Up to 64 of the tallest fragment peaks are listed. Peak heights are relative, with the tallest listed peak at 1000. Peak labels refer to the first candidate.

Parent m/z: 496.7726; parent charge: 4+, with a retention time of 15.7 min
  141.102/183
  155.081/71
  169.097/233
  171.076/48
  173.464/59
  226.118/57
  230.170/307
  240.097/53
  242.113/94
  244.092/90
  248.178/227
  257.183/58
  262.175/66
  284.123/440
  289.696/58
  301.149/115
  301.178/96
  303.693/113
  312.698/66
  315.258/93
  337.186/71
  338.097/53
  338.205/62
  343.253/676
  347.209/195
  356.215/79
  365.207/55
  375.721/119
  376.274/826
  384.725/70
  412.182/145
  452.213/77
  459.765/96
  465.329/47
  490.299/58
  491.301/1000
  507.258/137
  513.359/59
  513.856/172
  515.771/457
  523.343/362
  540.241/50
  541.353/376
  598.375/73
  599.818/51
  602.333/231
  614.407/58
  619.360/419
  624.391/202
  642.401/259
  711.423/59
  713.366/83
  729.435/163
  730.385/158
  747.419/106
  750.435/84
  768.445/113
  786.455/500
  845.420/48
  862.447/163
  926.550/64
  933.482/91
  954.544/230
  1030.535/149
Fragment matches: 491.301 = y2 | 376.274 = y1 | 343.253 = b1 | 786.455 = b6 | 515.771 = y7++ | 284.123 = int(PAD) | 619.360 = y3 | 541.353 = b3 | 523.343 = b3-H2O | 230.170 = tag ion | 642.401 = b4 | 169.097 = int(PA) | 602.333 = y3-NH3 | 954.544 = b8 | 624.391 = b4-H2O | 141.102 = int(PA-CO) | 862.447 = y5 | 729.435 = b5 | 730.385 = y4-NH3 | 1030.535 = y7 | 412.182 = int(PADQ) | 507.258 = y7-NH3++ | 768.445 = b6-H2O | 747.419 = y4 | 301.178 = y3-H2O++ | 242.113 = int(SGP) | 315.258 = a1 | 933.482 = y6 | 244.092 = int(DQ) | 713.366 = y12-H2O++ | 452.213 = int(PAPAD) | 337.186 = int(PAPA) | 155.081 = int(GP) | 926.550 = a8 | 513.359 = a3 | 711.423 = b5-H2O | 614.407 = a4 | 226.118 = int(GPA) | 365.207 = y4-H2O++ | 599.818 = y9++ | 540.241 = int(PADQQ) | 845.420 = y5-NH3
Peptide candidates:
1) (tmt)-LPTTSGPAPADQQDK(tmt) (confident)
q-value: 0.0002
Source protein: Putative thiamin pyrophosphate binding protein (CTHT_0021400, G0S3I7)
Taxon: Chaetomium thermophilum
Residues the ladder does not order: P2-T3, P7-A8

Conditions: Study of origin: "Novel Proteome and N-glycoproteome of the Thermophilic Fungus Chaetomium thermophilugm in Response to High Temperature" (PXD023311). Source species: Thermochaetoides thermophila. Conditions of this sample: strain: CGMCC 3.17990; material: mycelium; medium: CCM medium; time: 3 days growth; temperature: 30, 50 and 55 °C mixed in one TMT set; fraction: 14. Proteolytic enzyme: trypsin. Note that the data were acquired on Q Exactive Plus with HCD fragmentation.